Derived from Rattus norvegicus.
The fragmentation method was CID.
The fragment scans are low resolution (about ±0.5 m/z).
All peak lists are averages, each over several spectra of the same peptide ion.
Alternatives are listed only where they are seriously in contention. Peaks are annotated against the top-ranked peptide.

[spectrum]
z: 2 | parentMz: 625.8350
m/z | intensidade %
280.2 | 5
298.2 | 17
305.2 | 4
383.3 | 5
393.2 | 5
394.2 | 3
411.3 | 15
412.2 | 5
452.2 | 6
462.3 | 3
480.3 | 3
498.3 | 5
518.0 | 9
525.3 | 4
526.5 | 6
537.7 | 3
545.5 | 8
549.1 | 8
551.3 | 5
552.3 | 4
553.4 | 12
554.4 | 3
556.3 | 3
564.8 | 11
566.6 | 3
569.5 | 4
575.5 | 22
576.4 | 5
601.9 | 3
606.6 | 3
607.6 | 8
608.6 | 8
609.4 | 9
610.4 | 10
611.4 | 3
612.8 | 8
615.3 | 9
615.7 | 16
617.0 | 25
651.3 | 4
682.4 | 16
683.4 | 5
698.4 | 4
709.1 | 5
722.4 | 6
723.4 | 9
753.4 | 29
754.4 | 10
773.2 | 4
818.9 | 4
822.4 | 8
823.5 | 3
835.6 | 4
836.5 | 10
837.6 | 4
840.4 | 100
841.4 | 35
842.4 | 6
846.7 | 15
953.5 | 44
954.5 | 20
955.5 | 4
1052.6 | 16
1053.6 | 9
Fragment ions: 280.2 [b3-18]; 298.2 [b3]; 305.2 [y3]; 383.3 [a4]; 393.2 [b4-18]; 411.3 [b4]; 412.2 [b4 M+1]; 452.2 [y4]; 480.3 [b5-18]; 498.3 [b5]; 518.0 [y10-18^2+]; 551.3 [b6-18]; 553.4 [y5]; 554.4 [y5 M+1]; 569.5 [b6]; 575.5 [y11^2+]; 617.0 [parent-18^2+]; 682.4 [y6]; 683.4 [y6 M+1]; 698.4 [b7]; 753.4 [y7]; 754.4 [y7 M+1]; 822.4 [y8-18]; 840.4 [y8]; 841.4 [y8 M+1]; 953.5 [y9]; 954.5 [y9 M+1]; 1052.6 [y10]; 1053.6 [y10 M+1]
Proposed sequence: TPVLSAETFTGK
Conf.: 99%
Other candidates: nothing close
Modifications: none; Chemical formula: C56H91N13O19; Monoisotopic mass: 1249.6554 Da; Explained intensity: 67%; Order not shown by the fragments: T10-K12